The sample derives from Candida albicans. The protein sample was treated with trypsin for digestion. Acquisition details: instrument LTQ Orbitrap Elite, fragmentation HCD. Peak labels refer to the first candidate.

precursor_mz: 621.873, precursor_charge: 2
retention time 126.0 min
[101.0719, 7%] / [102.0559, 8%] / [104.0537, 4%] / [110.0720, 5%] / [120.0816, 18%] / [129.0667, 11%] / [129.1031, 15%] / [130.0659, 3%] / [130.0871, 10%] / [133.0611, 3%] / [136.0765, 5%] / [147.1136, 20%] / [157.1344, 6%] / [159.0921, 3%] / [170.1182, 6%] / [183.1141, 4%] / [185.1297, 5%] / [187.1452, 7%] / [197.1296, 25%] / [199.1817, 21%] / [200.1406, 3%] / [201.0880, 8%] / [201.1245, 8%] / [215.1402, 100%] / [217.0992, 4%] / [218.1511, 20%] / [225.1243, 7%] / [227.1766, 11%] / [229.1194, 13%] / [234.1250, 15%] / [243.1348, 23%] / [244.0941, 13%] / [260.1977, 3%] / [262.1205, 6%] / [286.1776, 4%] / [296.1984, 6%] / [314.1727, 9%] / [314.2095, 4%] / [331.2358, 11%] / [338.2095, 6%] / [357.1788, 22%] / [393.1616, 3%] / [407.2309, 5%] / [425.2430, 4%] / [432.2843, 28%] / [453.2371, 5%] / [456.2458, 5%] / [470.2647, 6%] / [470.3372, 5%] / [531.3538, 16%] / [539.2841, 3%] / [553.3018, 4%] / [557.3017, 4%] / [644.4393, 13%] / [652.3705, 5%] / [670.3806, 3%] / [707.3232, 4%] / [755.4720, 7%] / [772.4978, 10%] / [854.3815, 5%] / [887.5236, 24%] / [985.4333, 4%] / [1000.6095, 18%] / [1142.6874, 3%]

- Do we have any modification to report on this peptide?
  No modifications to list.

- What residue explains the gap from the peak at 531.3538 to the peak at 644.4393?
  The gap comes to 113.0855. The residue that fits is leucine or isoleucine (L/I), residue mass 113.0841.

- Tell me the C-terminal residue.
  Lysine, written K.

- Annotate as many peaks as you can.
  147.1136,y1
218.1511,y2
331.2358,y3
432.2843,y4
531.3538,y5
644.4393,y6
772.4978,y7
887.5236,y8
1000.6095,y9
243.1348,b2
129.1031,y1-18
130.0871,y1-17
200.1406,y2-18
201.1245,y2-17
314.2095,y3-17
755.4720,y7-17
225.1243,b2-18
338.2095,b3-18
453.2371,b4-18
102.0559,a1
215.1402,a2
157.1344,int(LA-28)
185.1297,int(LA)
199.1817,int(IL-28)
227.1766,int(IL)
229.1194,int(LD)
244.0941,int(DQ)
286.1776,int(TLA)
357.1788,int(LDQ)
456.2458,int(DQLV)
470.2647,int(ILDQ)
101.0719,Imm-Q

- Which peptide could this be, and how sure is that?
  EILDQLVTLAK - very high, 99%

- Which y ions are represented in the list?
  y1, y2, y3, y4, y5, y6, y7, y8 and y9.

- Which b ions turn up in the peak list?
  b2.